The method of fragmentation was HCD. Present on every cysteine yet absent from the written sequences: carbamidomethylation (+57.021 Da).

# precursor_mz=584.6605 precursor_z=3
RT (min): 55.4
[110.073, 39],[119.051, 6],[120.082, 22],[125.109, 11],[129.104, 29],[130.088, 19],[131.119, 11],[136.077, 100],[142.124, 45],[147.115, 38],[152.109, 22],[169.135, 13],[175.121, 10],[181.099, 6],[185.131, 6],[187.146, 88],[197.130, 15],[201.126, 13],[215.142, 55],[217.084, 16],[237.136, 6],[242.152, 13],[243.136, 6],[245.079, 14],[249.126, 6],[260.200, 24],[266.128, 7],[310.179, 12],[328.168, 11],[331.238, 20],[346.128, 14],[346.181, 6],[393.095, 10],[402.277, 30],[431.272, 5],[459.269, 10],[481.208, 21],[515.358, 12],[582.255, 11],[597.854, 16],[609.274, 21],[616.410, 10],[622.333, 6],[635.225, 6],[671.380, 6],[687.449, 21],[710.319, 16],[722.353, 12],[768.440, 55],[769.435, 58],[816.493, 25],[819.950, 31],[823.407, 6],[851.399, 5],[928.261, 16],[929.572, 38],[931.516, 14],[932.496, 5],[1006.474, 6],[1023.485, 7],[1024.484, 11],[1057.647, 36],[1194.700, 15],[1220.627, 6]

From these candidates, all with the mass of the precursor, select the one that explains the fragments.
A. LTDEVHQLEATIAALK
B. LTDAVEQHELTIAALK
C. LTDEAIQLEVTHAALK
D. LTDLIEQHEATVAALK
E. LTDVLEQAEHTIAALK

Pick A, LTDEVHQLEATIAALK. Matched b and y ions: 14 for A, 9 for B, 6 for C, 6 for D and 8 for E.

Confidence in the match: 0.99
Peak annotations:
ion	m/z
y1+ +K	147.115
y2+ +L	260.200
y3+ +A	331.238
y4+ +A	402.277
y5+ +I	515.358
y6+ +T	616.410
y7+ +A	687.449
y8+ +E	816.493
y9+ +L	929.572
y10+ +Q	1057.647
y11+ +H	1194.700
y11++	597.854
y15++	819.950
b2+ +LT	215.142
b7+	823.407
y1-H2O+	129.104
y1-NH3+	130.088
b2-H2O+	197.130
a2+	187.146
int. IA	185.131
int. TD	217.084
int. VH	237.136
int. QL	242.152
int. LE	243.136
int. DE	245.079
int. HQ	266.128
int. TDE	346.128
int. DEVH	481.208
immonium H	110.073